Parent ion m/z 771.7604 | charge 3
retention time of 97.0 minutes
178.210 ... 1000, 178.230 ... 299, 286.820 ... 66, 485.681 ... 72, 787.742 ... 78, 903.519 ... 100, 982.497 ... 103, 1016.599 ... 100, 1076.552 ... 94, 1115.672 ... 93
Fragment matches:
y7 903.519
y8 +L 1016.599
y9 +V 1115.672
Call: AQGLEEGVAETLVLVK[GG]SLQSK [tentative, 50%]; AQGLEEGVAETLVLVKSLQSK[GG] [doubtful, 5%]
The site of the modification is ambiguous.
Precursor neutral mass: 2312.259 Da

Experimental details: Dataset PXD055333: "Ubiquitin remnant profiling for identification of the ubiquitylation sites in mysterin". Sample species: Homo sapiens. Conditions of this sample: strain: HEK293T; material: cells; genotype: mysterin RZ finger mutant (H4509A) overexpression; extract: K-ε-GG ubiquitin remnant peptide enrichment. Cleavage enzyme: trypsin. The peptide ions were fragmented by HCD; the mass spectrometer was Orbitrap Fusion Lumos.